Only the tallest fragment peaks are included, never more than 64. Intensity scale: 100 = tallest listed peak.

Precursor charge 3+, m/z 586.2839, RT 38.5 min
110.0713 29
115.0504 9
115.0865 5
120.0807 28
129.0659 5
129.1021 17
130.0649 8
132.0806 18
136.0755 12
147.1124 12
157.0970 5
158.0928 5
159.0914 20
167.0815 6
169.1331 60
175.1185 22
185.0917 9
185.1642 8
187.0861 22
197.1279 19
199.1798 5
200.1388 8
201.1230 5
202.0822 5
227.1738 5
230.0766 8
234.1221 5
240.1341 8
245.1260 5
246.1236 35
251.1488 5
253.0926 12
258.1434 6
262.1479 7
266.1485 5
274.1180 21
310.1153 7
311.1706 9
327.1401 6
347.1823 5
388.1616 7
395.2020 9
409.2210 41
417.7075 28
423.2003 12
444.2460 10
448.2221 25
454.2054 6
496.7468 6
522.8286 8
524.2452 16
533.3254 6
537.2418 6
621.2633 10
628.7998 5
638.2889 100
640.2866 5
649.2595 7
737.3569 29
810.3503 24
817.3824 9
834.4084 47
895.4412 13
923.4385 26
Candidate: SWNIHDGLPVNDFSR - 0.99
PTMs: none | Source protein: Malate dehydrogenase (LOC106564857, A0A1S3L755) | Neutral mass: 1755.830 Da
Explained peaks: 110.0713 -> imm. H, 120.0807 -> imm. F, 158.0928 -> y1-NH3, 159.0914 -> imm. W, 169.1331 -> PV-CO internal, 175.1185 -> y1, 197.1279 -> PV internal, 202.0822 -> ND-CO internal, 230.0766 -> ND internal, 245.1260 -> y2-NH3, 246.1236 -> a2, 251.1488 -> IH internal, 253.0926 -> HD internal, 262.1479 -> y2, 274.1180 -> b2, 310.1153 -> HDG internal, 311.1706 -> PVN internal, 388.1616 -> b3, 409.2210 -> y3, 417.7075 -> y7^2, 423.2003 -> IHDG internal, 524.2452 -> y4, 621.2633 -> y5-NH3, 628.7998 -> y11^2, 638.2889 -> y5, 737.3569 -> y6, 810.3503 -> b7, 817.3824 -> y7-NH3, 834.4084 -> y7, 895.4412 -> a8, 923.4385 -> b8

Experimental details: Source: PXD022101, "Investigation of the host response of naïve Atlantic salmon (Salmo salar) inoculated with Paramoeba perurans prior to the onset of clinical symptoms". The sample was obtained from Salmo salar. Protein digestion was performed with trypsin. The peptide ions were fragmented by HCD; the mass spectrometer was Q Exactive.